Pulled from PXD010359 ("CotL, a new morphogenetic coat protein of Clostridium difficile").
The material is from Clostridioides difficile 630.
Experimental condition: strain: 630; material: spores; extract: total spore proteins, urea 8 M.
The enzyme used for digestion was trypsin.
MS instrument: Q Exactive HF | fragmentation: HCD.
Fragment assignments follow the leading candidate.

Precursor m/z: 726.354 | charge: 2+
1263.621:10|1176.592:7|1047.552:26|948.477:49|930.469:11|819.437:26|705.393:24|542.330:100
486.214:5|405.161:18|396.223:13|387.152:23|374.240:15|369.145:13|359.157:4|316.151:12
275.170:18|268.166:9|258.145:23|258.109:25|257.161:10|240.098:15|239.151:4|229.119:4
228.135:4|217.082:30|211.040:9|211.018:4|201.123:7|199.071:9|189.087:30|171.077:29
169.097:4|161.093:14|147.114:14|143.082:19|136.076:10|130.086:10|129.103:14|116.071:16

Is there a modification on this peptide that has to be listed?
The answer is no.

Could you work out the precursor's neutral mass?
Neutral mass: 1450.693 Da; formula: (m/z − 1.00728) × 2.

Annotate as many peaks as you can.
y1 +K (147.114), y2 +Q (275.170), y3 +V (374.240), y5 +PA (542.330), y6 +Y (705.393), y7 +N (819.437), y8 +E (948.477), y9 +V (1047.552), y10 +E (1176.592), y11 +S (1263.621), b2 +ST (189.087), b4 +SE (405.161), y1-H2O (129.103), y1-NH3 (130.086), y2-H2O (257.161), y2-NH3 (258.145), y8-H2O (930.469), b2-H2O (171.077), b3-H2O (258.109), b4-H2O (387.152), a2 (161.093), int. PA (169.097), int. SE-H2O (199.071), int. EV-CO (201.123), int. SE (217.082), int. VQ (228.135), int. EV (229.119), int. PAV (268.166), int. SEV (316.151), int. PAVQ (396.223), immonium Y (136.076)

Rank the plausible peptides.
STSEVENYPAVQK, probability 99%